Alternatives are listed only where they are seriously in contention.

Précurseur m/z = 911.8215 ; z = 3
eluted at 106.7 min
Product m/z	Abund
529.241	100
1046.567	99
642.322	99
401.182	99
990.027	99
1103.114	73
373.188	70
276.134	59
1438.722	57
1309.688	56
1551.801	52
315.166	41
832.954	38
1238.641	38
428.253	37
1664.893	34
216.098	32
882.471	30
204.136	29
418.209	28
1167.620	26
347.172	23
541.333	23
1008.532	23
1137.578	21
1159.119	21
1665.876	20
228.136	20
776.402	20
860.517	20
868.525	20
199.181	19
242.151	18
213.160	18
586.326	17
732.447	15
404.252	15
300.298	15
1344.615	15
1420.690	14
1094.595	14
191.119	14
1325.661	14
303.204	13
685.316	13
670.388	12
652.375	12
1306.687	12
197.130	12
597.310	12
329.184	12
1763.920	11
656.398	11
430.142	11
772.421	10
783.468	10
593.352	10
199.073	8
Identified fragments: 204.14 (y2), 303.20 (y3), 404.25 (y4), 732.45 (y7), 1008.53 (y9), 1137.58 (y10), 1238.64 (y11), 1309.69 (y12), 1438.72 (y13), 1551.80 (y14), 776.40 (y14^2), 1664.89 (y15), 832.95 (y15^2), 1763.92 (y16), 882.47 (y16^2), 990.03 (y18^2), 1046.57 (y19^2), 1103.11 (y20^2), 401.18 (b4), 529.24 (b5), 642.32 (b6), 1420.69 (y13-H2O), 1094.60 (y20-NH3^2), 373.19 (a4), 213.16 (int. VI), 216.10 (int. SQ), 228.14 (int. QV), 242.15 (int. QL), 276.13 (int. FQ), 315.17 (int. SQV), 329.18 (int. ISQ), 347.17 (int. AFQ), 418.21 (int. AAFQ), 428.25 (int. ISQV)
Peptide call: [-17.0265]-QAAFQLISQVILEATEEFRATTVGK
Conf.: 0.99
Modified residues: cyclisation to pyroglutamate on the N-terminus; Elemental formula: C123H197N31O39; Precursor error: +1.5 ppm; Organism: Mus musculus; Order taken from the database: Q1-F4, S8-Q9, E17-F18, R19-T21, G24-K25

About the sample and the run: The sample was sourced from Mus musculus. Conditions of this sample: material: nuclear extract; extract: GFP-trap immunoprecipitate. The digest was prepared with trypsin. Instrument: Q Exactive HF-X; fragmentation: HCD.